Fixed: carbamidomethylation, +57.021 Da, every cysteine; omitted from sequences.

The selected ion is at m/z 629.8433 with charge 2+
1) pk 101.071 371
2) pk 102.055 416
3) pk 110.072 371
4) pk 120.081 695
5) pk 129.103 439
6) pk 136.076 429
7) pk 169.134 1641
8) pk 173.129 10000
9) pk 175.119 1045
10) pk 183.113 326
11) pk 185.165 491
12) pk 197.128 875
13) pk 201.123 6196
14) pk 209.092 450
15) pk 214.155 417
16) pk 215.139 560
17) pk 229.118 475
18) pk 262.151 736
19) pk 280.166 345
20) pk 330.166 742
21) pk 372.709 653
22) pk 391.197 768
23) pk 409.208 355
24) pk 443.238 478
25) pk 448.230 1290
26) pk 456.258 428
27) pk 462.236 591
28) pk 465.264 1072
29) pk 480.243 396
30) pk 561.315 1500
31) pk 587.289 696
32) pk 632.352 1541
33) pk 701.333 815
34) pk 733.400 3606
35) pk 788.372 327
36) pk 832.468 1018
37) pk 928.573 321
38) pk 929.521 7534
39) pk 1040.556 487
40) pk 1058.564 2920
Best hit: TVEPVTALWSR
Probability correct: 0.99
Mods: none
Molecular formula: C57H91N15O17
Mass error: +0.2 ppm
Bond coverage: 9 of 10
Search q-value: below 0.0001
Precursor neutral mass: 1257.672 Da
Residues whose order the peaks leave open: T1-V2
Fragment matches:
Imm-E: 102.055
int(PV-28): 169.134
a2: 173.129
y1: 175.119
b2-18: 183.113
int(PV): 197.128
b2: 201.123
int(VE): 229.118
y2: 262.151
b3: 330.166
b4-18: 409.208
y3: 448.230
y8-18^2: 456.258
y8^2: 465.264
y4: 561.315
y5: 632.352
y6: 733.400
y7: 832.468
y8: 929.521
y9-18: 1040.556
y9: 1058.564

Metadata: Material from Frankia alni ACN14a was analysed. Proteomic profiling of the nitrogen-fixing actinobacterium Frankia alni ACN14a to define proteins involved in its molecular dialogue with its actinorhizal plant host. The protein sample was treated with trypsin for digestion. Spectra were acquired on Q Exactive.